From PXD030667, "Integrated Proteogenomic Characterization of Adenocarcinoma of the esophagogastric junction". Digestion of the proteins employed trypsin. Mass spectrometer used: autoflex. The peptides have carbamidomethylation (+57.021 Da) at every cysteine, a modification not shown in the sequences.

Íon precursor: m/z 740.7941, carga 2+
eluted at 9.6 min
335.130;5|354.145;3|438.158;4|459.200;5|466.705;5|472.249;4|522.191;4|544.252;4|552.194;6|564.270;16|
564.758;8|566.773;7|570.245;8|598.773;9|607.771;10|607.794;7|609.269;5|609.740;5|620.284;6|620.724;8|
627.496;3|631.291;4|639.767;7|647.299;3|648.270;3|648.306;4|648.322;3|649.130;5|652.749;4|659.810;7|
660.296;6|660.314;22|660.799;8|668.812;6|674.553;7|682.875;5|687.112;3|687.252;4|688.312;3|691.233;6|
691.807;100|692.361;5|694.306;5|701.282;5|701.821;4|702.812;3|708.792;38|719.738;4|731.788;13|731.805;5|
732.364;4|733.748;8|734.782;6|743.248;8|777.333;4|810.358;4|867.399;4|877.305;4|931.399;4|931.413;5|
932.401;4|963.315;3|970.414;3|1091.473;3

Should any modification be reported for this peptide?
Yes, the following: phosphorylation on S3 and oxidation on M7.

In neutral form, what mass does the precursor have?
From (m/z − 1.00728) × 2 we get 1479.574 Da.

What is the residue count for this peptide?
Residues: 12.

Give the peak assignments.
y5 = 647.299 | y7 = 931.399 | y9(2+) = 564.270 | b6 = 687.252 | b8 = 963.315 | y6-NH3 = 777.333 | y7-CH4SO = 867.399 | y10-H3PO4(2+) = 598.773 | parent-H3PO4(2+) = 691.807 | parent-CH4SO(2+) = 708.792 | parent-H2O(2+) = 731.788 | y7 13C = 932.401

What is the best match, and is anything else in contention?
ADS(+79.97)PVHM(+15.99)EQQSR
Confidence in the match: 98%

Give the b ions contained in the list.
b6 and b8.

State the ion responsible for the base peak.
m/z 691.807 = parent-H3PO4(2+); the whole peptide after loss of phosphoric acid.

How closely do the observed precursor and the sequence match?
Calculated m/z 740.7980 implies an error of -5.2 ppm.

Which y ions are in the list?
y5, y7 and y9.